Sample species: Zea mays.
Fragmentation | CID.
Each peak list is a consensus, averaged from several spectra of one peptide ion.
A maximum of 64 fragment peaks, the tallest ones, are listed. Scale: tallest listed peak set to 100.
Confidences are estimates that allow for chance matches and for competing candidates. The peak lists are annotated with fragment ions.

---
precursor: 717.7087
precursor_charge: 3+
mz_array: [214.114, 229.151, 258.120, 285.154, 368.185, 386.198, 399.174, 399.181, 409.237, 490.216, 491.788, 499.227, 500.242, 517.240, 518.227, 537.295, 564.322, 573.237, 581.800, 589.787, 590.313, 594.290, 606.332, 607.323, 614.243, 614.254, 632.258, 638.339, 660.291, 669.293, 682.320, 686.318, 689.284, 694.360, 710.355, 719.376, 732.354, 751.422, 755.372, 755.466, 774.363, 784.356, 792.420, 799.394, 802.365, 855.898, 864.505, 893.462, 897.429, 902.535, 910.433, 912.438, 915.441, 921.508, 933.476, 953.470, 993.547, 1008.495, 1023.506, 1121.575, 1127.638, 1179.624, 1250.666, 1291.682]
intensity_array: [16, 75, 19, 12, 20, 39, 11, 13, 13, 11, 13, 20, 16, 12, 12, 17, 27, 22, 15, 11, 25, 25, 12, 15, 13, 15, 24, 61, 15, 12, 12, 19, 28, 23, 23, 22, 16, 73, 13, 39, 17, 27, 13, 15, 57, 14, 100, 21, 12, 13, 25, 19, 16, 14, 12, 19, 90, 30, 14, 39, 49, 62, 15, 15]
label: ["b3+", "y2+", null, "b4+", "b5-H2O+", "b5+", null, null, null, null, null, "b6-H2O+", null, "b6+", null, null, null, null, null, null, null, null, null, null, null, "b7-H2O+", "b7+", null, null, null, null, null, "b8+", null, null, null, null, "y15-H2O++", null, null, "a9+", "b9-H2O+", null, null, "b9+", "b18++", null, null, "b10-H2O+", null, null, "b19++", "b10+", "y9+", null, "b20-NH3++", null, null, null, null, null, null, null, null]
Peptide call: AAAATMDGIIDTVSAGHQIVPL
Confidence: confident, 99%
Theoretical neutral mass: 2150.1042 Da